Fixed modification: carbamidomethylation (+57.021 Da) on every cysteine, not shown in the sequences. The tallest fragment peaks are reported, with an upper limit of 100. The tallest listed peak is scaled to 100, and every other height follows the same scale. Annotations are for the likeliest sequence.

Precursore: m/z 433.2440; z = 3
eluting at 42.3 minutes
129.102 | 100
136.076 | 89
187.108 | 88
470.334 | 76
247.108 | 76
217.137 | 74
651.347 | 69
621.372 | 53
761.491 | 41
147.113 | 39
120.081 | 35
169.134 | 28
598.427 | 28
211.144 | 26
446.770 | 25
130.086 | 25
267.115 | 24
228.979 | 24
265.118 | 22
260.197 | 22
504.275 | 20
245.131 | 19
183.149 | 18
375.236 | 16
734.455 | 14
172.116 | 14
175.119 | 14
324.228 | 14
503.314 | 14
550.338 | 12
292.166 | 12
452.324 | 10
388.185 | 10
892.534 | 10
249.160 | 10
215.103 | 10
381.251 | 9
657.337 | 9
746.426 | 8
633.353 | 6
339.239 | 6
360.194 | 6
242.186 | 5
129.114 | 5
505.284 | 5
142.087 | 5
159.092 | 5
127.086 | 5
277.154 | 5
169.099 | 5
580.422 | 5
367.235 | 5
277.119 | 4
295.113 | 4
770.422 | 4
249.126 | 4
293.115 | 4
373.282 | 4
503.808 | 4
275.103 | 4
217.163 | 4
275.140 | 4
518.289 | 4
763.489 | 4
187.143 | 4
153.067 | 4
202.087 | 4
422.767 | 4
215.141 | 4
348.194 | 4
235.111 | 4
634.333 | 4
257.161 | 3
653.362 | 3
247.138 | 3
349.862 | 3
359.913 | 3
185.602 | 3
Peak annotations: 129.102 y1-H2O | 136.076 Y immonium | 470.334 y4 | 761.491 y6 | 147.113 y1 | 598.427 y5 | 446.770 y7++ | 130.086 y1-NH3 | 265.118 a2 | 260.197 y2 | 324.228 internal-PLI | 503.314 y8++ | 452.324 y4-H2O | 388.185 b3-H2O | 892.534 y7 | 381.251 y6++ | 339.239 internal-KPL | 242.186 y2-H2O | 293.115 b2 | 373.282 y3 | 275.103 b2-H2O | 187.143 y3++
Candidate sequences:
1) EYLMYKPLIK: near certain
Monoisotopic mass: 1296.7152 Da; Precursor mass error: -3.9 ppm; Neutral mass: 1296.710 Da

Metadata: Proteolysis was carried out with trypsin. Fragment spectra were generated by HCD and measured on Orbitrap Exploris 480.